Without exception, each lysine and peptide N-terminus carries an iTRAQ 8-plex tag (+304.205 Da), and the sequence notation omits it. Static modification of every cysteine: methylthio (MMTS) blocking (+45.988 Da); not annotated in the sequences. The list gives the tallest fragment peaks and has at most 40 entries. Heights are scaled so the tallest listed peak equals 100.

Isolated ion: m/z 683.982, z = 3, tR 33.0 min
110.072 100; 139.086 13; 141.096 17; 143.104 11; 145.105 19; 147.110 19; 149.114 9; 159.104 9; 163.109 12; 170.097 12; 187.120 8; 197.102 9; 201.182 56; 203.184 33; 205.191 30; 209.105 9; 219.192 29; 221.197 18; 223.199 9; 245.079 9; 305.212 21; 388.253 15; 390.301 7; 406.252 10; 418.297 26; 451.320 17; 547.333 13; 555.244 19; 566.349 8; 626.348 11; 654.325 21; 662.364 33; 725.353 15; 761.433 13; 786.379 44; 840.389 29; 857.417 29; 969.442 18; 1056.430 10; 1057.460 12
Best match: TCVADESHAGCEK (confidence 99%)
Chemical formula: C68[13C]14H136N22[15N]2O28S4 | Calculated monoisotopic mass: 2048.9249 Da | Backbone bonds with an ion: 8 of 12 | Organism: Bos taurus
Peak assignments: Imm-H (110.072) | intact tag (305.212) | b1 (406.252) | y1 (451.320) | b3 (654.325) | b4 (725.353) | y4 (786.379) | b5 (840.389) | y5 (857.417) | b6 (969.442)

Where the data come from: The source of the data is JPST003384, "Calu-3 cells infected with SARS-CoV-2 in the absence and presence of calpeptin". The origin of the sample is Homo sapiens. Cell lysate proteins digested and fractionated (apparently cation exchange, CEX fractions); 85 min LC gradient on a TripleTOF 5600. The sample: strain: Calu-3; material: cells. The protease here was trypsin. The data come from TripleTOF 5600.